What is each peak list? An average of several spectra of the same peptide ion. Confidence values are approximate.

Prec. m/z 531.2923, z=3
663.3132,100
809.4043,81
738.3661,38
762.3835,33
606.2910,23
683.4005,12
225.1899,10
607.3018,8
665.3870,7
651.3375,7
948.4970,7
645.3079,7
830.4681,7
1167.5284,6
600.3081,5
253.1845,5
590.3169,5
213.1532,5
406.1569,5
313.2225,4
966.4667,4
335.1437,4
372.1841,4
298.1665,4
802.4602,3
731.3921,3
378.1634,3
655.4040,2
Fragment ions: y2 = 335.1437, y5 = 606.2910, y6 = 663.3132, y7 = 762.3835, y9 = 966.4667, y12 = 1167.5284, b2 = 213.1532, b8 = 683.4005, b9 = 830.4681, y6-H2O = 645.3079, b8-H2O = 665.3870, a8 = 655.4040, a9 = 802.4602, y5 isotope = 607.3018
Peptide: IVVLGGSGFVGSAIC(+57.02)R (confidence 99%)
Formula: C70H118N20O20S
Calculated monoisotopic mass: 1590.8552 Da
Explained intensity: 55%
Cleavages seen: 8 of 15

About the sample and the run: In terms of species, the sample is from Zea mays. Precursors were fragmented using CID.